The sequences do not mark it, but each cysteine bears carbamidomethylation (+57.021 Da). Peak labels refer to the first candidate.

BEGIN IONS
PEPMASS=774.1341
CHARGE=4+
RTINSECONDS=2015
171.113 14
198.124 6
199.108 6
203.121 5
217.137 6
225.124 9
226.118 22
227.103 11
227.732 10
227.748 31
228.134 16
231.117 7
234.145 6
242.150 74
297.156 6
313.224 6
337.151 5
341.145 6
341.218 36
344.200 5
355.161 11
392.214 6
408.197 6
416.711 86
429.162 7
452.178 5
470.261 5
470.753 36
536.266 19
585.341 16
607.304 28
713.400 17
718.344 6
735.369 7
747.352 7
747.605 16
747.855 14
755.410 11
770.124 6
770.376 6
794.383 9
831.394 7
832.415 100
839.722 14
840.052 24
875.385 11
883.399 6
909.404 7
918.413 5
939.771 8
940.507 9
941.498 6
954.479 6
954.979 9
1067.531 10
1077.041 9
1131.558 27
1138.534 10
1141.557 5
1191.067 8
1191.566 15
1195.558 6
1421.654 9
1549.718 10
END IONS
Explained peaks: internal QP-CO 198.124; internal PE-CO 199.108; internal VM-CO 203.121; b2-NH3 225.124; internal QP 226.118; internal PE 227.103; internal QV 228.134; internal VM 231.117; y2 234.145; b2 242.150; internal PQA 297.156; a3 313.224; internal PEQ-H2O 337.151; b3 341.218; internal VMI 344.200; internal PEQ 355.161; y4 392.214; y9-NH3^2 408.197; y9^2 416.711; internal PSED 429.162; y6 536.266; b5 585.341; y7 607.304; b6 713.400; y8 735.369; b13^2 755.410; y23^3 794.383; y9 832.415; b17^2 954.479; b17^2+i 954.979; b19^2 1067.531; b20^2 1131.558; b10 1141.557; y23^2 1191.067; y23^2+i 1191.566
Potential peptides: {"LQVMIQPSEDIVRPEN[Deamidated]GPEQPQAGSSASK": 0.90}
Molecular formula: C130H213N37O48S; Calculated mass: 3092.5084 Da; Precursor error: -0.4 ppm; Matched intensity: 67%; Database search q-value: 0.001; Residues the ladder does not order: L1-Q2, M4-I5, P7-D10, I11-R13, P14-G17, P18-E19, G24-S25, S26-A27, S28-K29

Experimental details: Enzyme: trypsin. These are HCD spectra.